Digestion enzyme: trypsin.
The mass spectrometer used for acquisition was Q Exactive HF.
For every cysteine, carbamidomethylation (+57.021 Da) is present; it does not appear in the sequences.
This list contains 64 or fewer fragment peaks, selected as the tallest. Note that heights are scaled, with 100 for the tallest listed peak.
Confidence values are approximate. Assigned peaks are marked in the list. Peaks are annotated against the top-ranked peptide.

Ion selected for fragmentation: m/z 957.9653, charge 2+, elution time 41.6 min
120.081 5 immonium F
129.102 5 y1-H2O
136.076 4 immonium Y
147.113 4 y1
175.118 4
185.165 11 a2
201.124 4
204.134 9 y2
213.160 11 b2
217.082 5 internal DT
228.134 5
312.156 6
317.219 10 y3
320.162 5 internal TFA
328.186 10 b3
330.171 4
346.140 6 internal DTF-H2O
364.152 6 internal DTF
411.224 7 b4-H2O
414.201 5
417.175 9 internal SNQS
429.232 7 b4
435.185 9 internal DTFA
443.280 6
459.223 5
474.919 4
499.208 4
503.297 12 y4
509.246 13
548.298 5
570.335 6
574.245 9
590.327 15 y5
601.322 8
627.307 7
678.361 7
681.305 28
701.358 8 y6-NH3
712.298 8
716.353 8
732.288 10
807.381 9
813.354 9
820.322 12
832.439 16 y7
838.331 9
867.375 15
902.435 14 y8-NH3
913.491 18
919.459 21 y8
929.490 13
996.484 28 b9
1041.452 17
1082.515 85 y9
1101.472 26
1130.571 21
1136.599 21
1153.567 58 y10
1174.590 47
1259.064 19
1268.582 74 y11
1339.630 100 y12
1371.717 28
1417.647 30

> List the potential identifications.
VLDTFADAYSNQSWIGK
Certainty: 99%

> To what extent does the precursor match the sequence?
Using the theoretical m/z of 957.9652, one obtains an error of +0.1 ppm.

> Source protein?
Uncharacterized protein (PPAR00522_LOCUS13675, A0A7S0YIY4, Polytomella parva), residues 104 to 120.

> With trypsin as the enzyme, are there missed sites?
None.

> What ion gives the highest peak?
The peak at m/z 1339.630 is the ion y12, which here means the last 12 residues (ADAYSNQSWIGK), charge 1+.